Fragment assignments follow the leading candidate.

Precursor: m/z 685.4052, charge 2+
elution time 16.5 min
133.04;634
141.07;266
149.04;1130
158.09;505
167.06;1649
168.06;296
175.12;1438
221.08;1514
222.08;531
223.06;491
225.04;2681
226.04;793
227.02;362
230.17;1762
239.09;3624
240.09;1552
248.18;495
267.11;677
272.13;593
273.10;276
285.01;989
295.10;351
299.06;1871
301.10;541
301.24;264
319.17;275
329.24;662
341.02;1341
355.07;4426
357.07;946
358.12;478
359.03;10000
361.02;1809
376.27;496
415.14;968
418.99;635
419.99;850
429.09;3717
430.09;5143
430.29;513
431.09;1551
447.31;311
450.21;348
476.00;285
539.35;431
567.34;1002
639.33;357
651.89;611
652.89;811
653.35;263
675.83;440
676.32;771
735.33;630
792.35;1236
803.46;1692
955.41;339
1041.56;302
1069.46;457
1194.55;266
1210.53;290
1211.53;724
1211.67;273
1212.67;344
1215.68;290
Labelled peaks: {"C(cam) immonium": 133.04, "tag ion": 230.17, "a1": 301.24, "b1": 329.24, "y1": 376.27, "b2": 430.29, "y2": 447.31, "a3": 539.35, "b3": 567.34, "y5": 803.46, "y7": 1041.56}
Likeliest peptide: [+229.1629]-VTHPC[+57.0215]VAK[+229.1629] (90%)
Modified residues: a TMT 6/10/11-plex tag on the N-terminus, carbamidomethylation on C5 and a TMT 6/10/11-plex tag on K8
Elemental formula: C55[13C]8H106N14[15N]2O15S
Theoretical neutral mass: 1368.7953 Da
Error: +0.4 ppm
Share of listed intensity explained: 11%
Bond coverage: 5 of 7
From protein: Serine/threonine protein kinase (E8L03_11370, A0ABX6NGU4)
Position in protein: 65-72

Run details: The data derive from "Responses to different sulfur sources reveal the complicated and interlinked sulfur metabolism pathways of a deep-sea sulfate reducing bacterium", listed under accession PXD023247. The sample was prepared from Oceanidesulfovibrio marinus. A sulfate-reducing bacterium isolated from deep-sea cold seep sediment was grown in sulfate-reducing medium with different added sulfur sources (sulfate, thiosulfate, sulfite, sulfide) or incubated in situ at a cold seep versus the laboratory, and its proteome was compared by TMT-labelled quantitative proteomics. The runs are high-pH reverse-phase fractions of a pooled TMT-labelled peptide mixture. Sample details: run type: fraction series; strain: CS1; material: cells. Proteolytic enzyme: trypsin. The instrument was Q Exactive Plus, and the fragmentation method was HCD.